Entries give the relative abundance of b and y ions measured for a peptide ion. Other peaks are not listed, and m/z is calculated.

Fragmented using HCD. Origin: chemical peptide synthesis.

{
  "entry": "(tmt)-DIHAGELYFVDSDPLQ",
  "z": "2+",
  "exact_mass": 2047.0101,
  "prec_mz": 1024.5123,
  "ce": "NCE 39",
  "mzs": [147.076, 260.160, 345.197, 357.213, 458.281, 564.798, 595.340, 666.377, 723.399, 852.441, 965.525, 1128.589, 1275.657],
  "intensities": [681, 298, 1000, 277, 681, 255, 745, 341, 192, 532, 234, 106, 43],
  "assignment": ["y1+", "y2+", "b1+", "y3+", "b2+", "b8++", "b3+", "b4+", "b5+", "b6+", "b7+", "b8+", "b9+"]
}

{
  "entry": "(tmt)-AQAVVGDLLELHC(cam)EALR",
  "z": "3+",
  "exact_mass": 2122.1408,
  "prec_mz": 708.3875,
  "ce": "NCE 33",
  "mzs": [175.119, 288.203, 301.207, 359.240, 393.190, 429.266, 449.732, 488.283, 500.303, 514.253, 570.795, 599.371, 627.337, 648.313, 684.851, 698.440, 738.425, 755.461, 762.896, 785.372, 818.440, 870.488, 882.961, 898.456, 918.480, 983.572, 1027.499, 1096.656, 1140.583, 1225.699, 1253.667, 1338.783, 1368.694, 1425.715, 1524.784],
  "intensities": [140, 30, 50, 90, 390, 90, 120, 120, 370, 90, 100, 740, 100, 510, 10, 220, 50, 70, 20, 640, 20, 1000, 50, 380, 40, 410, 450, 100, 200, 150, 40, 50, 20, 70, 20],
  "assignment": ["y1+", "y2+", "b1+", "y3+", "y6++", "b2+", "y7++", "y4+", "b3+", "y8++", "y9++", "b4+", "y10++", "y5+", "y11++", "b5+", "b12++", "b6+", "y13++", "y6+", "b13++", "b7+", "b14++", "y7+", "b15++", "b8+", "y8+", "b9+", "y9+", "b10+", "y10+", "b11+", "y11+", "y12+", "y13+"]
}

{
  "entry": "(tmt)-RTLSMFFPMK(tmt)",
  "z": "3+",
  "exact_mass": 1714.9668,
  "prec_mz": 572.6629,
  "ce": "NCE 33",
  "mzs": [244.163, 302.688, 344.221, 376.222, 376.276, 409.741, 483.276, 507.316, 556.810, 604.369, 670.856, 687.435, 751.437, 818.476, 898.506, 965.544, 1112.612],
  "intensities": [20, 550, 20, 120, 260, 110, 610, 220, 740, 1000, 20, 10, 120, 80, 20, 180, 100],
  "assignment": ["b2++", "y3++", "b4++", "y4++", "y1+", "b5++", "b6++", "y2+", "b7++", "y3+", "b9++", "b4+", "y4+", "b5+", "y5+", "b6+", "b7+"]
}

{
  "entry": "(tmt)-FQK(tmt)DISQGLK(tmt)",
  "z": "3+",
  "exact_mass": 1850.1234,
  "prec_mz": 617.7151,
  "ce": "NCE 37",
  "mzs": [376.276, 377.239, 431.781, 489.295, 489.360, 505.297, 545.837, 546.381, 589.353, 653.382, 673.924, 674.440, 681.893, 737.953, 738.435, 761.472, 874.556, 977.582, 989.583, 1090.666, 1362.778],
  "intensities": [320, 130, 60, 1000, 80, 60, 130, 270, 120, 110, 50, 130, 190, 110, 150, 280, 250, 100, 80, 40, 30],
  "assignment": ["y1+", "b1+", "b3++", "b4++", "y2+", "b2+", "b5++", "y3+", "b6++", "b7++", "y8++", "y4+", "b8++", "y9++", "b9++", "y5+", "y6+", "b4+", "y7+", "b5+", "b8+"]
}

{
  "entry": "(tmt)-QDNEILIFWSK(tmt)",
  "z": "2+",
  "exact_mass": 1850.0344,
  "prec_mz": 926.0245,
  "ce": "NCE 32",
  "mzs": [358.229, 376.276, 463.308, 473.256, 587.299, 649.387, 716.341, 796.456, 829.425, 909.540, 942.509, 1022.624, 1055.593, 1135.708, 1202.662, 1264.750, 1378.793, 1388.741, 1475.773, 1493.820],
  "intensities": [320, 390, 650, 780, 160, 680, 670, 1000, 710, 530, 920, 500, 900, 230, 490, 80, 330, 130, 90, 200],
  "assignment": ["b1+", "y1+", "y2+", "b2+", "b3+", "y3+", "b4+", "y4+", "b5+", "y5+", "b6+", "y6+", "b7+", "y7+", "b8+", "y8+", "y9+", "b9+", "b10+", "y10+"]
}

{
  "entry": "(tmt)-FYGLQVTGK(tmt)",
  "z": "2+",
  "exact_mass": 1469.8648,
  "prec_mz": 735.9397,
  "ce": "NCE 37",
  "mzs": [376.276, 377.239, 433.297, 534.345, 540.302, 597.323, 633.413, 710.407, 761.472, 838.466, 874.556, 931.577, 937.534, 1038.582, 1094.641],
  "intensities": [250, 1000, 590, 970, 510, 720, 560, 580, 410, 920, 160, 510, 410, 180, 490],
  "assignment": ["y1+", "b1+", "y2+", "y3+", "b2+", "b3+", "y4+", "b4+", "y5+", "b5+", "y6+", "y7+", "b6+", "b7+", "y8+"]
}

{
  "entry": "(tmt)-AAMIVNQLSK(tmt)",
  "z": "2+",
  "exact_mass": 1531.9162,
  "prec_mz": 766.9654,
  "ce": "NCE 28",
  "mzs": [301.207, 372.244, 376.276, 463.308, 503.285, 616.369, 704.450, 715.437, 818.493, 917.562, 957.539, 1030.646, 1070.623, 1232.723],
  "intensities": [570, 550, 670, 470, 530, 1000, 280, 770, 740, 770, 510, 280, 340, 430],
  "assignment": ["b1+", "b2+", "y1+", "y2+", "b3+", "b4+", "y4+", "b5+", "y5+", "y6+", "b7+", "y7+", "b8+", "y9+"]
}

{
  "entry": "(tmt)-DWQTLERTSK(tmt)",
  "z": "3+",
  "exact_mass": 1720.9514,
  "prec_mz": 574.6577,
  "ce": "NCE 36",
  "mzs": [345.197, 360.732, 376.276, 463.308, 531.276, 532.319, 564.355, 579.809, 596.348, 659.335, 689.388, 760.383, 873.467, 1002.509],
  "intensities": [571, 428, 214, 428, 214, 71, 643, 214, 71, 357, 1000, 500, 143, 214],
  "assignment": ["b1+", "y4++", "y1+", "y2+", "b2+", "y7++", "y3+", "b7++", "y8++", "b3+", "y9++", "b4+", "b5+", "b6+"]
}

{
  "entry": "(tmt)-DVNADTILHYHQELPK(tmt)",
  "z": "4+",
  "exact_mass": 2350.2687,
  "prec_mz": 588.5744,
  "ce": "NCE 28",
  "mzs": [237.168, 293.710, 376.276, 422.260, 427.570, 444.266, 465.264, 473.328, 490.790, 536.642, 558.308, 572.322, 586.413, 604.827, 626.990, 629.346, 640.851, 686.359, 697.393, 715.455, 744.373, 753.935, 754.888, 804.459, 845.420, 861.972, 883.439, 939.981, 958.504, 1071.588],
  "intensities": [240, 20, 160, 10, 10, 30, 20, 1000, 20, 30, 80, 50, 90, 60, 310, 40, 130, 50, 170, 90, 90, 60, 100, 50, 80, 20, 110, 50, 40, 10],
  "assignment": ["y2++", "y3++", "y1+", "y5++", "y8+++", "b2+", "y9+++", "y2+", "y6++", "y11+++", "b3+", "y7++", "y3+", "b9++", "b14+++", "b4+", "y8++", "b10++", "y9++", "y4+", "b5+", "y10++", "b11++", "y11++", "b6+", "y12++", "b13++", "b14++", "b7+", "b8+"]
}

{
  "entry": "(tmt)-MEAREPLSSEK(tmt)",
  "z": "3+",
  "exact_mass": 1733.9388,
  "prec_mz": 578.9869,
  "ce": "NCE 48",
  "mzs": [359.199, 361.211, 376.276, 423.721, 472.247, 490.253, 505.318, 528.789, 561.290, 572.305, 587.835, 592.350, 615.821, 623.354, 679.382, 717.392, 792.466, 846.434, 889.519, 943.487, 1018.562],
  "intensities": [560, 620, 750, 60, 70, 1000, 220, 10, 460, 10, 10, 270, 20, 70, 470, 40, 110, 20, 160, 10, 20],
  "assignment": ["b4++", "b1+", "y1+", "b5++", "b6++", "b2+", "y2+", "b7++", "b3+", "b8++", "y8++", "y3+", "b9++", "y9++", "y4+", "b4+", "y5+", "b5+", "y6+", "b6+", "y7+"]
}

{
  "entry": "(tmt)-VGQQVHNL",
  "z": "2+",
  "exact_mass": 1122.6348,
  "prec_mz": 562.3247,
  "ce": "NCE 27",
  "mzs": [246.145, 329.239, 383.204, 386.260, 439.756, 482.272, 496.777, 514.319, 642.377, 741.446, 878.505],
  "intensities": [120, 40, 420, 10, 960, 40, 1000, 50, 240, 530, 80],
  "assignment": ["y2+", "b1+", "y3+", "b2+", "b6++", "y4+", "b7++", "b3+", "b4+", "b5+", "b6+"]
}

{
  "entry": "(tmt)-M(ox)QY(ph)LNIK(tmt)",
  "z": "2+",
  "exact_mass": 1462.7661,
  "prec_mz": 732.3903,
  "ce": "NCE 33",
  "mzs": [376.276, 377.206, 489.360, 505.264, 603.403, 716.487, 748.294, 861.378, 959.516, 975.421, 1087.575, 1088.505],
  "intensities": [1000, 300, 260, 100, 290, 190, 60, 70, 100, 110, 70, 140],
  "assignment": ["y1+", "b1+", "y2+", "b2+", "y3+", "y4+", "b3+", "b4+", "y5+", "b5+", "y6+", "b6+"]
}

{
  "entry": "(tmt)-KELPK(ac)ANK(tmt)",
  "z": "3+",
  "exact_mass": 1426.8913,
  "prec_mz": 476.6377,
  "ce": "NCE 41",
  "mzs": [366.234, 376.276, 414.761, 471.303, 487.308, 490.319, 561.356, 600.392, 731.461, 828.514],
  "intensities": [40, 380, 160, 20, 1000, 450, 770, 370, 180, 60],
  "assignment": ["y4++", "y1+", "y5++", "y6++", "b2+", "y2+", "y3+", "b3+", "y4+", "y5+"]
}